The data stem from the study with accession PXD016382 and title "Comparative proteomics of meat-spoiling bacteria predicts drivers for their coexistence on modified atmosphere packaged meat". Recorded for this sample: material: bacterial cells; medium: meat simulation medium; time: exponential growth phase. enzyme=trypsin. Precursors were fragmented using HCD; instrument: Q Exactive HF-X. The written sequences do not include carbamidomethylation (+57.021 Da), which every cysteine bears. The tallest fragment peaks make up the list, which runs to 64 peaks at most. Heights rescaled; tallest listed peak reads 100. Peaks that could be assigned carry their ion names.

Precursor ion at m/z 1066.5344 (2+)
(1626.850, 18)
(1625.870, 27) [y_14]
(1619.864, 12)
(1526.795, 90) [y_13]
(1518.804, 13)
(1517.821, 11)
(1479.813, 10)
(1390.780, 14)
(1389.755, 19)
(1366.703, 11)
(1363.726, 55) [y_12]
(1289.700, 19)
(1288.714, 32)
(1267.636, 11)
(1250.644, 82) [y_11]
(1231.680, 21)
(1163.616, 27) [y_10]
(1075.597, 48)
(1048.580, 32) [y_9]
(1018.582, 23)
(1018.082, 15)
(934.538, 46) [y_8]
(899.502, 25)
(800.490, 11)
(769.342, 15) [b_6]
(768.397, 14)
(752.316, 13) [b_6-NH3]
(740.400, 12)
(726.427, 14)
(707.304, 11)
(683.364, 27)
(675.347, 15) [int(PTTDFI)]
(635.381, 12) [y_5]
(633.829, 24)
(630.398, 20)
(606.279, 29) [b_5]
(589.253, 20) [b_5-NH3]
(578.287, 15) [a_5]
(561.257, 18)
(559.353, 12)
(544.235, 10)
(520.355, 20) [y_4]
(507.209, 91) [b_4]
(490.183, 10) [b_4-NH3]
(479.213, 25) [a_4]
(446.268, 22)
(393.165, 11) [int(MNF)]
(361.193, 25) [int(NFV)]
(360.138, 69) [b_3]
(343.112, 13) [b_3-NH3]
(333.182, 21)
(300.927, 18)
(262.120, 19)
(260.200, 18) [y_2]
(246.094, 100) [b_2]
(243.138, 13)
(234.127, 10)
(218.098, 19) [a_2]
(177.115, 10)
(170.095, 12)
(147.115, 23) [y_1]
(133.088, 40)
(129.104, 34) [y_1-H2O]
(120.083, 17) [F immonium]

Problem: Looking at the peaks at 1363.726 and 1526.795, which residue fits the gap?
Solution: The interval measures 163.069 and matches tyrosine (Y), residue mass 163.063.

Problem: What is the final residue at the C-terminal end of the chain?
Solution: Lysine, written K.

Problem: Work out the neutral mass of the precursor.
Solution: 2131.054 Da [(m/z − 1.00728) × 2].

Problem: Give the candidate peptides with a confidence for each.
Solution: NMNFVYLSDNPTTDFILK (firm)
Apparently also in the isolation window: LEANGLKPEQGEVLVTGATGGVGSMAVALLADK (3+), giving b_2 (243.138); y_3 (333.182); y_4 (446.268); y_5 (559.353); b_7 (726.427); y_11 (1075.597); y_13 (1231.680); y_14 (1288.714); y_15 (1389.755); y_17 (1517.821)